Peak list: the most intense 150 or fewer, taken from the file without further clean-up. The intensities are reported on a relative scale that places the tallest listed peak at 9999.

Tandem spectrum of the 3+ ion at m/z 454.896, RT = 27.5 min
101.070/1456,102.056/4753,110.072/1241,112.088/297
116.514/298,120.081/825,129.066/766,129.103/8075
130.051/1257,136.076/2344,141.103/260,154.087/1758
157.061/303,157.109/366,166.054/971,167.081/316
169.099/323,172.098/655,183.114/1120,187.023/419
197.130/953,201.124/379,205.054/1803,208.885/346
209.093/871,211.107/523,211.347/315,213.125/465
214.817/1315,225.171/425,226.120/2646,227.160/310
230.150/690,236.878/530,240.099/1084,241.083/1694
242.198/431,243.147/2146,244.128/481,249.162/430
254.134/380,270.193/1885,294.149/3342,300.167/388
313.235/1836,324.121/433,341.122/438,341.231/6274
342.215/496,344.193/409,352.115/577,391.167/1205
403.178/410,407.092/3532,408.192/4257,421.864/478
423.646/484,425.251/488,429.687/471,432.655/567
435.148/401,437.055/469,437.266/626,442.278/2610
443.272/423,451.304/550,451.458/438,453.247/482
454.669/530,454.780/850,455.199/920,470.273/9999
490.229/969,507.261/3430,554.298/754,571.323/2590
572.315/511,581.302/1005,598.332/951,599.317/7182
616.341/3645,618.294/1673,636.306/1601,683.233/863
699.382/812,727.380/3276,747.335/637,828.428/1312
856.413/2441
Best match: RLAEEQEVNKM[+15.9949]
Confidence in the match: high
Formula: C55H95N17O21S | Calculated mass: 1361.6609 Da | Cleavages seen: 9 of 10
Annotated peaks: y1+ +M[+15.9949] 166.05; y2+ +K 294.15; y3+ +N 408.19; y4+ +V 507.26; y4++ 254.13; y5+ +E 636.31; b2+ +RL 270.19; b3+ +A 341.23; b4+ +E 470.27; b5+ +E 599.32; b6+ +Q 727.38; b7+ +E 856.41; y2-CH4SO+ 230.15; y3-CH4SO+ 344.19; y3-NH3+ 391.17; y4-NH3+ 490.23; y5-H2O+ 618.29; y6-NH3+ 747.34; b4-NH3+ 453.25; b5-H2O+ 581.30; a2+ 242.20; a3+ 313.24; a4+ 442.28; a5+ 571.32; a6+ 699.38; a7+ 828.43; int NK 243.15; int VNK 342.22; immonium E 102.06; immonium R-NH3 112.09

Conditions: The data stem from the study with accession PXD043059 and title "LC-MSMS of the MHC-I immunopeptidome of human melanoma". The biological material was derived from Homo sapiens. The sample: extract: MHC class I immunoprecipitated peptides. Digestion enzyme: none used. Mass spectrometer used: orbitrap.